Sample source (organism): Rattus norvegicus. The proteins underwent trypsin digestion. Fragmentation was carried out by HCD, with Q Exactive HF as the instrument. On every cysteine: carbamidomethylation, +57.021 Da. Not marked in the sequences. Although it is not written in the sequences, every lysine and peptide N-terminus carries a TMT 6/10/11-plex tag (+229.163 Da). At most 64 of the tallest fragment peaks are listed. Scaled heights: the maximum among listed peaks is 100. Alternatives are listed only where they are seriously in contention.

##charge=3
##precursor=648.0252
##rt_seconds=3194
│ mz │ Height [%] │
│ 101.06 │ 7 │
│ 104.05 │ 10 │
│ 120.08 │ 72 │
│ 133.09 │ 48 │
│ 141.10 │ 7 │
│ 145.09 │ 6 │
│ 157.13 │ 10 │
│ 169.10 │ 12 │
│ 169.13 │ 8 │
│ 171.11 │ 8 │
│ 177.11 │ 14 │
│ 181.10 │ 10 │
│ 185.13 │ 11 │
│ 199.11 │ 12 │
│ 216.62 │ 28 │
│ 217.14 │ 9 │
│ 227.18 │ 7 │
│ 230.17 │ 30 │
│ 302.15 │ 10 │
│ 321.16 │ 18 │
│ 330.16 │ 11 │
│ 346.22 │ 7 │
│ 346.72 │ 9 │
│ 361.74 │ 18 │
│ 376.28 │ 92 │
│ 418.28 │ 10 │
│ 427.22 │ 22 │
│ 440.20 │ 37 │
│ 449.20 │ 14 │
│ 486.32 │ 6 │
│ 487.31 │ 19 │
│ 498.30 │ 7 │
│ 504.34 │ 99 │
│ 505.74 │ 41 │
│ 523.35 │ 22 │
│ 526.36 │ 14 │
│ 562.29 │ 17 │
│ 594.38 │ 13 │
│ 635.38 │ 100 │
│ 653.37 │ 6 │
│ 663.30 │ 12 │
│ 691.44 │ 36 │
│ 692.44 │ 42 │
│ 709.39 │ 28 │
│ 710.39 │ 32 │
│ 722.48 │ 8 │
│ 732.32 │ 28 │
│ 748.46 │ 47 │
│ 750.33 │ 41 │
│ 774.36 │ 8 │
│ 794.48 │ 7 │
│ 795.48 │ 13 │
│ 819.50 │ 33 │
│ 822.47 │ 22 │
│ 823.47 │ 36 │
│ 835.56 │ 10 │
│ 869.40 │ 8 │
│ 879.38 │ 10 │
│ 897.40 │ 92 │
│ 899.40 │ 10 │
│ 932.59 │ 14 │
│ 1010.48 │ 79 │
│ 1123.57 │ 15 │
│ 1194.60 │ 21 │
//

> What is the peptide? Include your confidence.
ESGCSFLLALMQK
Match probability: 0.99

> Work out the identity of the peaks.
[(104.05, "Imm-M"), (120.08, "Imm-F"), (157.13, "internal LA-CO"), (185.13, "internal LA"), (227.18, "internal LL"), (230.17, "cleaved tag"), (376.28, "y1"), (486.32, "y2-H2O"), (487.31, "y2-NH3"), (504.34, "y2"), (635.38, "y3"), (663.30, "b4"), (732.32, "b5-H2O"), (748.46, "y4"), (750.33, "b5"), (819.50, "y5"), (869.40, "a6"), (879.38, "b6-H2O"), (897.40, "b6"), (932.59, "y6"), (1010.48, "b7"), (1123.57, "b8"), (1194.60, "b9")]